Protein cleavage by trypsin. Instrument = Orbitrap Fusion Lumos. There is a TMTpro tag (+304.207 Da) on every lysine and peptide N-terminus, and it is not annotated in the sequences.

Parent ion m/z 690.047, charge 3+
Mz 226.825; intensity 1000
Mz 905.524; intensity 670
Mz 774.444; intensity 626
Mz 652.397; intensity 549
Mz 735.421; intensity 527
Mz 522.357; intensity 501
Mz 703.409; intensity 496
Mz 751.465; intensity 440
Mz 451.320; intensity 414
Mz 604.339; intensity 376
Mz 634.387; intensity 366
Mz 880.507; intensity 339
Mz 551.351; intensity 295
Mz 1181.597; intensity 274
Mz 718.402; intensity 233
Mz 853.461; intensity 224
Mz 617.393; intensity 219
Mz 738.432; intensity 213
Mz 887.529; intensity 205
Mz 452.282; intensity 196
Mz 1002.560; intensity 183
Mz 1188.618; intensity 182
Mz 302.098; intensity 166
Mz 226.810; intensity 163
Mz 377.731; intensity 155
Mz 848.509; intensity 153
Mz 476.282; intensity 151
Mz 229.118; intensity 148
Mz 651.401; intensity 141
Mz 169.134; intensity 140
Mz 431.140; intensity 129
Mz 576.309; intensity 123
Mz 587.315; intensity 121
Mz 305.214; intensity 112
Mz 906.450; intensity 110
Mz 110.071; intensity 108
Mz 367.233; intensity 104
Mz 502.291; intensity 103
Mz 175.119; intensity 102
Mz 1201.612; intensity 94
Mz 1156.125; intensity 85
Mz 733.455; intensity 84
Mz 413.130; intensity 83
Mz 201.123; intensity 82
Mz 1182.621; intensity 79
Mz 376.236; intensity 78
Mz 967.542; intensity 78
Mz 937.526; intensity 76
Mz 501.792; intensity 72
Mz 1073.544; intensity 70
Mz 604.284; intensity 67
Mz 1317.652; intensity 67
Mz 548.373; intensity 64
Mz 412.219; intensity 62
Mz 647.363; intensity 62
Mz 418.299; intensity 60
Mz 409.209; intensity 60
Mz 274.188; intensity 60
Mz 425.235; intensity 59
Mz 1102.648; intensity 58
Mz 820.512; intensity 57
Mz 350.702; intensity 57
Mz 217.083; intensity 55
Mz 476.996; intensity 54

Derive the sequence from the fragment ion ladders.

The precursor is at m/z 690.047, its charge is 3+, and its neutral mass is 2067.119 Da.

The y-ion series, read from the C-terminus, with a start of 19.018 (water plus a proton):
y1 175.119: +156.101 = R
y2 274.188: +99.069 = V
y4 476.282: +202.094 = a gap (could be A + M, or C + V, or T + T, in either order)
y5 604.339: +128.057 = Q
y6 703.409: +99.070 = V
y7 774.444: +71.035 = A
y8 887.529: +113.085 = L/I
y9 1002.560: +115.031 = D
y11 1188.618: +186.058 = a gap (could be A + D, or E + G, in either order)
y12 1317.652: +129.034 = E
From the end of the y ladder to the whole peptide (MH+): 750.47 = a stretch of undetermined residues

In the b series, reading runs from the N-terminus and begins at a proton (1.007):
b1 452.282: +451.275 = F with the terminal +304.21
b2 551.351: +99.069 = V
b3 652.397: +101.046 = T
b4 751.465: +99.068 = V
b5 880.507: +129.042 = E
b6 937.526: +57.019 = G
b8 1181.597: +244.071 = a gap (could be D + E, or M(+15.99) + P, in either order)

The complement of y 1002.560 lies 129.05 from b 937.526: E

Reading, N- to C-terminus: FVTVEGEDLAVQ<202.094>VR (unresolved stretches are given as masses). Any L could be I.

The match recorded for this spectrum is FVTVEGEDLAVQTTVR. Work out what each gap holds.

The gap of 202.094 is TT, calculated 202.095.
Whole peptide: calculated 2067.117 Da, measured 2067.119.

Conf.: 99%
Ion assignments:
mz,ion
774.444,y7
652.397,b3
703.409,y6
751.465,b4
604.339,y5
634.387,b3-H2O
880.507,b5
551.351,b2
1181.597,b8
887.529,y8
452.282,b1
1002.560,y9
1188.618,y11
302.098,int GED
476.282,y4
229.118,int VE
431.140,int EGED
587.315,y5-NH3
305.214,cleaved tag
175.119,y1
733.455,b4-H2O
201.123,int VT
937.526,b6
1317.652,y12
274.188,y2
Further peaks fit a co-eluting peptide: LTTDIGPVIDSEAK (3+), giving y1 451.320, y2 522.357, y3 651.401, b4 735.421, y4 738.432, b5 848.509, y5 853.461, b6 905.524